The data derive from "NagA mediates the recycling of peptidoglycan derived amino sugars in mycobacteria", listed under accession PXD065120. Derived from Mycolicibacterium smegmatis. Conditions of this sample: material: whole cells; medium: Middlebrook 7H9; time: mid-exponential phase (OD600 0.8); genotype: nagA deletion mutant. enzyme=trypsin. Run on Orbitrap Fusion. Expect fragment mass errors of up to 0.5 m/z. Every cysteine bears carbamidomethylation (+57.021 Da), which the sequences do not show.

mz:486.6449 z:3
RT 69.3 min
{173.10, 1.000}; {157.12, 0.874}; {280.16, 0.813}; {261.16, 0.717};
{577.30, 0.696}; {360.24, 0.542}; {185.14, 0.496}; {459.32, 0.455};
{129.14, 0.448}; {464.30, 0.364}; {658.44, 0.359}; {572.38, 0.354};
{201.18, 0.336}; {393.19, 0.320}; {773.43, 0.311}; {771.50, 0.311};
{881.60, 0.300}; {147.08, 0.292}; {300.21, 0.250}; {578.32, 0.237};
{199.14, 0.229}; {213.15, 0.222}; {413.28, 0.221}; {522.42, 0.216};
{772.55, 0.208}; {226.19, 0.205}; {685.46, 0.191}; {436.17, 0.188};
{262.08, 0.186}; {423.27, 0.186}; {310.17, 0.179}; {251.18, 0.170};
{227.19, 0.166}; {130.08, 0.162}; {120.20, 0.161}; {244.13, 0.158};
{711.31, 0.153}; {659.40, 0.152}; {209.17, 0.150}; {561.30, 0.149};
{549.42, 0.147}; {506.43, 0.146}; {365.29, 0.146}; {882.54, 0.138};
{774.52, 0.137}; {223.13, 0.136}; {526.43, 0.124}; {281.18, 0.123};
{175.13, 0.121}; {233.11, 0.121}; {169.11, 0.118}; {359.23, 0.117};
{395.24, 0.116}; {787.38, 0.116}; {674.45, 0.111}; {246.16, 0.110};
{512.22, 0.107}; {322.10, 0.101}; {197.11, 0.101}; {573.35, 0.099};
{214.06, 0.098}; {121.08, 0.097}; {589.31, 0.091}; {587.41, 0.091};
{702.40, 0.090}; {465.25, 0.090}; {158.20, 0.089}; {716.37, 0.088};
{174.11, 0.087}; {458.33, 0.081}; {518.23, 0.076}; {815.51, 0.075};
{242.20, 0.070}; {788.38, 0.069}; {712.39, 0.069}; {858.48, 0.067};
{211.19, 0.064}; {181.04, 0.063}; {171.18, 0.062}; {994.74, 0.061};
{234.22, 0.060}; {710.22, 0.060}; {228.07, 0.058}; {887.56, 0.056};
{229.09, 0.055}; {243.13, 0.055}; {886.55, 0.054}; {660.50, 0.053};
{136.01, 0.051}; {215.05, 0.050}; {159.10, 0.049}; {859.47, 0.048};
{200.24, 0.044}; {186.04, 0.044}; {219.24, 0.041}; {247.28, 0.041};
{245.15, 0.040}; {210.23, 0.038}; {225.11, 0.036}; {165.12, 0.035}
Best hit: ALAAHLPVILVVNK
Confidence: confident
PTMs: none | Formula: C69H120N18O16 | Explained intensity: 41% | Cleavages seen: 10 of 13 | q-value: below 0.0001 | Source protein: Large ribosomal subunit assembly factor BipA (typA, I7G6X1) | Protein positions: 124-137 | Taxon: Mycolicibacterium smegmatis | Residues whose order the peaks leave open: A1-L2, A3-H5
Assigned peaks: 129.14 y1-H2O, 147.08 y1, 157.12 a2, 185.14 b2, 244.13 y2-NH3, 261.16 y2, 360.24 y3, 393.19 y7(2+), 459.32 y4, 464.30 b5, 465.25 b5 isotope, 572.38 y5, 573.35 y5 isotope, 577.30 b6, 578.32 b6 isotope, 674.45 b7, 685.46 y6, 773.43 b8, 774.52 b8 isotope, 881.60 y8, 882.54 y8 isotope, 886.55 b9, 994.74 y9